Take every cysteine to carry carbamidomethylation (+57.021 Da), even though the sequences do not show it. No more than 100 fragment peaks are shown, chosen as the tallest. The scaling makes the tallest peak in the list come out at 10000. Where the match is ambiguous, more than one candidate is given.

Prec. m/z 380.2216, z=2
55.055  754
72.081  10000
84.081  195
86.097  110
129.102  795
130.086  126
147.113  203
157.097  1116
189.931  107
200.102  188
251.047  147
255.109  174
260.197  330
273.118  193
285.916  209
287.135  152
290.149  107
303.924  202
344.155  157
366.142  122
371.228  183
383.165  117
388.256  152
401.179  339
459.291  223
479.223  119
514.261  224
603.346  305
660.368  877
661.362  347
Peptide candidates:
1) VGGSAQIK, high, 99%
Mods: none
Mass error: -0.0 ppm
Share of listed intensity explained: 84%
Bonds covered: 6 of 7
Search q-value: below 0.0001
Organism: Bacillus atrophaeus
Measured neutral mass: 758.429 Da
Identified fragments: 72.08 (Imm-V); 84.08 (Imm-K-NH3); 86.10 (Imm-L/I); 129.10 (a2); 130.09 (y1-NH3); 147.11 (y1); 157.10 (b2); 200.10 (int. AQ); 260.20 (y2); 273.12 (int. GGSA); 287.14 (int. SAQ); 344.16 (int. GSAQ); 371.23 (y3-NH3); 388.26 (y3); 459.29 (y4); 603.35 (y6); 660.37 (y7)

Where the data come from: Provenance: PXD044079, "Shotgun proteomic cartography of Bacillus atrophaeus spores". Source organism: Bacillus atrophaeus ATCC 9372. Experimental condition: strain: ATCC 9372; material: spores; extract: SDS-PAGE single band, trypsin digest. The peptides come from proteins digested with trypsin. Data acquired on Q Exactive HF.